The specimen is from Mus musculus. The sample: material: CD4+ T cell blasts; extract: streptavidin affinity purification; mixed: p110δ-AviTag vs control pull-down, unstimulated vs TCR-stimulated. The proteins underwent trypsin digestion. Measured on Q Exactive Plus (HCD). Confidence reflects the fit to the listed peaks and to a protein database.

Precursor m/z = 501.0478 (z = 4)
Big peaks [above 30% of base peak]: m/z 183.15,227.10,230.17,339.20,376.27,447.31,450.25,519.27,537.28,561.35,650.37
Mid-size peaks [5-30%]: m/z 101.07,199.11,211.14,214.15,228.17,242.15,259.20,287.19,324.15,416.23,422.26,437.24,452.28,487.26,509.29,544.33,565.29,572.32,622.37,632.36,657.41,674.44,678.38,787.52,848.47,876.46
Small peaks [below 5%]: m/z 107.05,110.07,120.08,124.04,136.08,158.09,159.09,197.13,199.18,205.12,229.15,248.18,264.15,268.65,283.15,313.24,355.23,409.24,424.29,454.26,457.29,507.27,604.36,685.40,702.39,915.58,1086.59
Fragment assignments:
101.07	imm Q
136.08	imm Y
183.15	internal LP-CO
199.11	internal PE-CO
211.14	internal LP
214.15	internal IQ-CO
227.10	internal PE
230.17	tag ion
242.15	internal IQ
259.20	a(1)
287.19	b(1)
324.15	internal PEP
339.20	internal PIQ
355.23	internal IQL
376.27	y(1)
422.26	a(2)
437.24	internal LPEP
447.31	y(2)
450.25	b(2)
452.28	internal PIQL
509.29	a(3)
519.27	b(3)-H2O
537.28	b(3)
544.33	y(3)-NH3
561.35	y(3)
565.29	internal PEPIQ
622.37	a(4)
632.36	b(4)-H2O
650.37	b(4)
657.41	y(4)-NH3
674.44	y(4)
678.38	internal PEPIQL
787.52	y(5)
848.47	a(6)
876.46	b(6)
915.58	y(6)
1086.59	b(8)
Rank 1: [TMT6plex]-GYSLPEPIQLLNAK[TMT6plex] [almost certain]
Chemical formula: C87[13C]8H155N19[15N]2O25
Calculated mass: 2000.1712 Da
Intensity explained: 89%
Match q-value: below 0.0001
Protein match: Bifunctional ligase/repressor BirA (birA, P06709)
Residues: 57-70
Neutral mass: 2000.162 Da
Stretches of unproven order: P5-E6, P7-I8